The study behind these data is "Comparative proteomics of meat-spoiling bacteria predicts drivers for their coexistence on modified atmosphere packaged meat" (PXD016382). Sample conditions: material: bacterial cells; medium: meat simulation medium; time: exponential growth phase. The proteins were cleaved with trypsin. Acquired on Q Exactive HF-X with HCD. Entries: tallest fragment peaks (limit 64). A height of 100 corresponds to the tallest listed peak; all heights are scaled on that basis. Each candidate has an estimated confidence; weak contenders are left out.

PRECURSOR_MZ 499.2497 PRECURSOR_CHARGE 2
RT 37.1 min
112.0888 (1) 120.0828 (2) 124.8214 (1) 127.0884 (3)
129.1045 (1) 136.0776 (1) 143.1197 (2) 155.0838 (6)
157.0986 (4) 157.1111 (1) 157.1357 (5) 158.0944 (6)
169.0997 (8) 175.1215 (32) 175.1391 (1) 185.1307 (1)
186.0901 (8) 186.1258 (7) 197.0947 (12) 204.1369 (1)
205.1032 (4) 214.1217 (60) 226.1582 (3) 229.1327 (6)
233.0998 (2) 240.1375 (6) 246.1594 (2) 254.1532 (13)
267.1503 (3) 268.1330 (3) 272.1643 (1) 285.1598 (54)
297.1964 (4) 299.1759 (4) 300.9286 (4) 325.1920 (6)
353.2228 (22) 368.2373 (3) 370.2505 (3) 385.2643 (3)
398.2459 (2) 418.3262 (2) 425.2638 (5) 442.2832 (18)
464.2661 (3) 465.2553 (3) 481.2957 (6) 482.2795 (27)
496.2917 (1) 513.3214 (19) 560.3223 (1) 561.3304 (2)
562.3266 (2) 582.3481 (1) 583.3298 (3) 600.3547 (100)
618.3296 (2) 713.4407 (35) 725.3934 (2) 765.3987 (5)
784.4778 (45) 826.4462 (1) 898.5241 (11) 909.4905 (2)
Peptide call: TMFTNEVR - 0.85
PTMs: none | Chemical formula: C42H68N12O14S | Calculated mass: 996.4699 Da | Precursor error: +15.0 ppm | Share of listed intensity explained: 9% | Cleavages seen: 3 of 7 | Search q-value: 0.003 | Residues whose order the peaks leave open: T1-M2, T4-V7
Interpreted peaks: Imm-F at 120.0828 | y_1-NH3+ at 158.0944 | y_1+ at 175.1215 | a_2+ at 205.1032 | b_2+ at 233.0998 | y_5+ at 618.3296 | y_6+ at 765.3987